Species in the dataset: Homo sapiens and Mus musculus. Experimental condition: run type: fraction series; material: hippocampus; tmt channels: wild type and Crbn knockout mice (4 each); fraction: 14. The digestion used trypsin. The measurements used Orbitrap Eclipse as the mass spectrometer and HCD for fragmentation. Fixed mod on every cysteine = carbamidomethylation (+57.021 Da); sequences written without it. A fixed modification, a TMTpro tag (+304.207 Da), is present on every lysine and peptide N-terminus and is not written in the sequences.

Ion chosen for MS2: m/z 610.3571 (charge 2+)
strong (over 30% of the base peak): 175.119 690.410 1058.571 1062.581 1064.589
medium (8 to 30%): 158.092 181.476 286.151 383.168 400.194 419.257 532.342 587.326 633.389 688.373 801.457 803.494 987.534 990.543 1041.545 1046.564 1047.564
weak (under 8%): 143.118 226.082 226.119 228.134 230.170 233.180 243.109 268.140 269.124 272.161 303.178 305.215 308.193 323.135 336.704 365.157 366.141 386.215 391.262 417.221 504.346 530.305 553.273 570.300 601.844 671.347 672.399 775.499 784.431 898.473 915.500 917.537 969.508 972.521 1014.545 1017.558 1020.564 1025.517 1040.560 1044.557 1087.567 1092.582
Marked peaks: y1 +R at 175.12, y2 +Q at 303.18, y3 +N at 417.22, y4 +L at 530.31, y5 +G at 587.33, y6 +T at 688.37, y7 +L at 801.46, b1 +N at 419.26, b2 +L at 532.34, b3 +T at 633.39, b4 +G at 690.41, b5 +L at 803.49, b6 +N at 917.54, y1-NH3 at 158.09, y2-NH3 at 286.15, y3-NH3 at 400.19, y5-NH3 at 570.30, y6-NH3 at 671.35, y7-NH3 at 784.43, b4-H2O at 672.40, a1 at 391.26, a2 at 504.35, a5 at 775.50, precursor-NH3++ at 601.84, internal LTG at 272.16, whole tag at 305.22
Possible peptides:
  NLTGLNQR (near certain)
Mods: only the fixed ones | Elemental formula: C45[13C]7H91N15[15N]2O16 | Monoisotopic mass: 1218.7005 Da | Mass error: -0.7 ppm | Bonds covered: 7 of 7 | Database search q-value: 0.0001 | Order not shown by the fragments: none